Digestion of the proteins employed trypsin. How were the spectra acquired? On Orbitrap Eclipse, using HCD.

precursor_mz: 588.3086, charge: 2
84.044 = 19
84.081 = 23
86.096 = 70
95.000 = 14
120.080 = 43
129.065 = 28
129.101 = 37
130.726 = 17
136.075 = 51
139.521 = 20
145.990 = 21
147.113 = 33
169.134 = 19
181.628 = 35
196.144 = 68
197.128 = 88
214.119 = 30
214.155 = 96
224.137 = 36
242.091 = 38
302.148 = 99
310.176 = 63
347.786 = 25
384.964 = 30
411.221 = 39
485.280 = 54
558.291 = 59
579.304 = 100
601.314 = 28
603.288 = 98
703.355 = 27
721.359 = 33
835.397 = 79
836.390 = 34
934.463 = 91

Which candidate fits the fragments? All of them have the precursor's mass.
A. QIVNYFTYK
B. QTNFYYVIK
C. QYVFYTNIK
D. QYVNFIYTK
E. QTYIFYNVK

Result: A, QIVNYFTYK. Count of matched b and y ions: 7 for A, 1 for B, 1 for C, 2 for D and 1 for E.

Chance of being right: 99%
Peak assignments: 84.04 (Q-NH3 immonium), 84.08 (K-NH3 immonium), 86.10 (L/I immonium), 120.08 (F immonium), 129.10 (y1-H2O), 136.08 (Y immonium), 147.11 (y1), 214.12 (VN internal), 214.16 (a2), 224.14 (b2-H2O), 310.18 (y2), 411.22 (y3), 558.29 (y4), 579.30 (prec-H2O++), 703.36 (y5-H2O), 721.36 (y5), 835.40 (y6), 934.46 (y7)